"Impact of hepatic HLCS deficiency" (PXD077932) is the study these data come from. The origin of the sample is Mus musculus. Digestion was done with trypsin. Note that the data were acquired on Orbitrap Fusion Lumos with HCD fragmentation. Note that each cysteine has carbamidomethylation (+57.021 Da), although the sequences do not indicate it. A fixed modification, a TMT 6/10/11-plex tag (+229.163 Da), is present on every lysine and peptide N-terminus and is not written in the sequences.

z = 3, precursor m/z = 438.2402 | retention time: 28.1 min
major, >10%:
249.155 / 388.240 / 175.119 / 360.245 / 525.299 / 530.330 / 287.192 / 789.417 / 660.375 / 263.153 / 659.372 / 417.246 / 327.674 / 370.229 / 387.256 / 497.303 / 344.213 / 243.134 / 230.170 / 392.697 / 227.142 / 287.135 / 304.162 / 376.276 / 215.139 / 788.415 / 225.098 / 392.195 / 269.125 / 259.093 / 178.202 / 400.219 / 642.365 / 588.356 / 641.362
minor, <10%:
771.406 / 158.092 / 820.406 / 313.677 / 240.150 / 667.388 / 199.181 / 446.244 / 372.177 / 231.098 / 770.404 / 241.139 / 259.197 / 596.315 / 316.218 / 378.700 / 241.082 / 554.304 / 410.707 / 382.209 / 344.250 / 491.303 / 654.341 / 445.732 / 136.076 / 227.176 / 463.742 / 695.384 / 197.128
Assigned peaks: 158.092: y1-NH3, 175.119: y1, 199.181: int(LL-CO), 215.139: int(EL-CO), 227.176: int(LL), 230.170: cleaved tag, 231.098: int(EE-CO), 241.082: int(EE-H2O), 243.134: int(EL), 259.093: int(EE), 259.197: a1, 263.153: b3²⁺, 287.135: y2-NH3, 287.192: b1, 304.162: y2, 327.674: b4²⁺, 360.245: a2, 370.229: b2-H2O, 372.177: int(EEL), 388.240: b2, 392.195: b5²⁺, 400.219: y3-NH3, 417.246: y3, 497.303: a3, 525.299: b3, 530.330: y4, 641.362: y5-H2O, 654.341: b4, 659.372: y5, 770.404: y6-H2O, 788.415: y6
Rank 1: GTHEELLER
Estimated confidence: confident
Not ruled out: n/a
PTMs: only the fixed ones
Calculated mass: 1311.6986 Da
Precursor error: +0.2 ppm
Share of listed intensity explained: 60%
Cleavages seen: 8 of 8
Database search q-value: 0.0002
Species: Mus musculus
Order taken from the database: none